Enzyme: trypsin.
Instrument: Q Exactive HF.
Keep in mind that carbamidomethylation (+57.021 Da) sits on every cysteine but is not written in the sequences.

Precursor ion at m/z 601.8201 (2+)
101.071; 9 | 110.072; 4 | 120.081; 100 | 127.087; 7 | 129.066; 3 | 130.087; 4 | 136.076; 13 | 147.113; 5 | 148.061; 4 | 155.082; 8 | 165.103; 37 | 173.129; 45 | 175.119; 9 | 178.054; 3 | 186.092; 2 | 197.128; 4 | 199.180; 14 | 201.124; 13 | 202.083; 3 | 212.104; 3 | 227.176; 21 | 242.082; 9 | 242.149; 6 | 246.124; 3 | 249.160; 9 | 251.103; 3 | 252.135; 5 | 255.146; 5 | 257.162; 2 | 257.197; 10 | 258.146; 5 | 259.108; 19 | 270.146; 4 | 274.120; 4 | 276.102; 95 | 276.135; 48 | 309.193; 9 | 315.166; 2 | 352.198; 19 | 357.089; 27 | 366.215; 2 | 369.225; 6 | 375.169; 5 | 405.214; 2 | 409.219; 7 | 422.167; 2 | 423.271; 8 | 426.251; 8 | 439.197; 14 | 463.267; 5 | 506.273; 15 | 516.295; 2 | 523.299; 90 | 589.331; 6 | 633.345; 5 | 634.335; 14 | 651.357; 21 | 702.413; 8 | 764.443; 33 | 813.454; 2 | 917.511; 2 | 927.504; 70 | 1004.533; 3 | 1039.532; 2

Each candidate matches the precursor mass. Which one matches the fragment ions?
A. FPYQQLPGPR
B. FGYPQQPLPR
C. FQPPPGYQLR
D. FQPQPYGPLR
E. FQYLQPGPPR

The answer is E, FQYLQPGPPR. b and y ions matched in the spectrum: 2 for A, 1 for B, 3 for C, 3 for D and 9 for E.

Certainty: very high, 99%
Annotation:
ion	m/z
Imm-Q	101.071
Imm-F	120.081
int(PG-CO)	127.087
Imm-Y	136.076
int(PG)	155.082
y1	175.119
int(LQ)	242.149
int(PGP)	252.135
y2-NH3	255.146
b2-NH3	259.108
b2	276.135
y3-NH3	352.198
y3	369.225
int(QYL)	405.214
y4-NH3	409.219
b3-NH3	422.167
y4	426.251
b3	439.197
y5-NH3	506.273
y5	523.299
y6-NH3	634.335
y6	651.357
y7	764.443
y8	927.504